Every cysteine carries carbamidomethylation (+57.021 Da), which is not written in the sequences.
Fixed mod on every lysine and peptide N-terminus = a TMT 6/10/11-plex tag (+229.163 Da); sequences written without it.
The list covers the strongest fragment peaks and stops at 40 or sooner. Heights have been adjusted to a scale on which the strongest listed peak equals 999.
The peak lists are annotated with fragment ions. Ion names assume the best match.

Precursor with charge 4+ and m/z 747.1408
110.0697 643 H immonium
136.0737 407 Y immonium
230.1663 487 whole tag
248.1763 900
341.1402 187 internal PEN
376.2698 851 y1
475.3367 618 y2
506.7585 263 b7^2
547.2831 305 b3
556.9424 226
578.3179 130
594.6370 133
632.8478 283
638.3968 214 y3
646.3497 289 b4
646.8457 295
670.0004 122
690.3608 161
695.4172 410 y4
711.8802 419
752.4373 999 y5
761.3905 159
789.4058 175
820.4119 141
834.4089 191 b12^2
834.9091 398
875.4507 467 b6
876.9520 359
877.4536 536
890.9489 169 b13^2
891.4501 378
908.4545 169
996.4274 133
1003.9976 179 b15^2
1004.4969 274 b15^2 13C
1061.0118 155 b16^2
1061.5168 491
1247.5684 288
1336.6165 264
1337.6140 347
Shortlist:
1. TSEVTQHLPRECLPENLGGYVK	confident, 99%
Modifications: only the fixed ones
Share of listed intensity explained: 52%
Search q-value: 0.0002
Organism: Mus musculus
Neutral mass: 2984.534 Da
Residues the ladder does not order: T1-E3, T5-Q6, L8-C12, P14-E15

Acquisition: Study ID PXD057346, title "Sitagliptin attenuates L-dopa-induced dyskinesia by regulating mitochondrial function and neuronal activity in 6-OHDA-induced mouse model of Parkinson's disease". Derived from Mus musculus. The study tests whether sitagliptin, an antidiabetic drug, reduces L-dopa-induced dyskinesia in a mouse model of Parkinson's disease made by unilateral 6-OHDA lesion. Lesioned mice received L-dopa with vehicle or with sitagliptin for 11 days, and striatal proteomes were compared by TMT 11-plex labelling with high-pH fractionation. Recorded for this sample: run type: fraction series; material: striatum; mixed conditions: vehicle + L-dopa and sitagliptin + L-dopa; fraction: fraction 11. Proteolytic enzyme: trypsin. Mass spectrometer: Orbitrap Exploris 240. Fragmentation method: HCD.